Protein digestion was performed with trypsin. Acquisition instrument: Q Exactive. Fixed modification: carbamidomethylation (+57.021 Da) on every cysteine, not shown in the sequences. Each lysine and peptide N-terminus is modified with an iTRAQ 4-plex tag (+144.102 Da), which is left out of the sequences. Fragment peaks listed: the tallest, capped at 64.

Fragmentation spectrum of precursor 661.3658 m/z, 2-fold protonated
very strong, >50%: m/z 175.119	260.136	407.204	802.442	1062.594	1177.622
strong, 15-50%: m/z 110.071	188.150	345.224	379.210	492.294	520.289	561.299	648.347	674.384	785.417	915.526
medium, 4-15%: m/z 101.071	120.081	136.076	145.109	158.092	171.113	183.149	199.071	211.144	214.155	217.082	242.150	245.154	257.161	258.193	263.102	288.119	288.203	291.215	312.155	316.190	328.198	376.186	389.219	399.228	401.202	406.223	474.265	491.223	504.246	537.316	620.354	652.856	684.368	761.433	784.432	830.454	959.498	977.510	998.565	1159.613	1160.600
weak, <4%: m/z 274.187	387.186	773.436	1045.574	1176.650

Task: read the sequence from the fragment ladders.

The 2+ precursor at m/z 661.3658 corresponds to a neutral mass of 1320.717 Da.

y fragments, read from the C-terminus, starting with one water and one proton (19.018):
y1 175.119: +156.101 = R
y2 274.187: +99.068 = V
y3 345.224: +71.037 = A
y4 474.265: +129.041 = E
y5 561.299: +87.034 = S
y6 674.384: +113.085 = L/I
y7 802.442: +128.058 = Q
y8 915.526: +113.084 = L/I
y9 1062.594: +147.068 = F
What is left from the last y ion to MH+: 259.13 = D with the terminal +144.10

Reading the b ions from the N-terminus, with a proton (1.007) as the start:
b1 260.136: +259.129 = D with the terminal +144.10
b2 407.204: +147.068 = F
b3 520.289: +113.085 = L/I
b4 648.347: +128.058 = Q
b5 761.433: +113.086 = L/I
b7 977.510: +216.077 = tentatively D + T, or E + S, order unknown
Last b -> MH+ - H2O (whole peptide): 326.20 = residues not identified by this step

The peptide assignment is DFLQISEAVR, for which the calculated mass is 1320.716 Da. Caveat: nothing in these steps tells L from I.

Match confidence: 99%
Labelled peaks:
- 101.071: immonium Q
- 120.081: immonium F
- 145.109: tag ion
- 158.092: y1-17
- 171.113: internal AV
- 175.119: y1
- 199.071: internal SE-18
- 214.155: internal LQ-28
- 217.082: internal SE
- 242.150: internal LQ
- 257.161: y2-17
- 260.136: b1
- 274.187: y2
- 288.119: internal SEA
- 328.198: y3-17
- 345.224: y3
- 379.210: a2
- 387.186: internal SEAV
- 389.219: internal FLQ
- 401.202: internal ISEA
- 407.204: b2
- 474.265: y4
- 492.294: a3
- 520.289: b3
- 561.299: y5
- 620.354: a4
- 648.347: b4
- 652.856: precursor-17^2
- 674.384: y6
- 761.433: b5
- 784.432: y7-18
- 785.417: y7-17
- 802.442: y7
- 830.454: b6-18
- 915.526: y8
- 959.498: b7-18
- 977.510: b7
- 1045.574: y9-17
- 1062.594: y9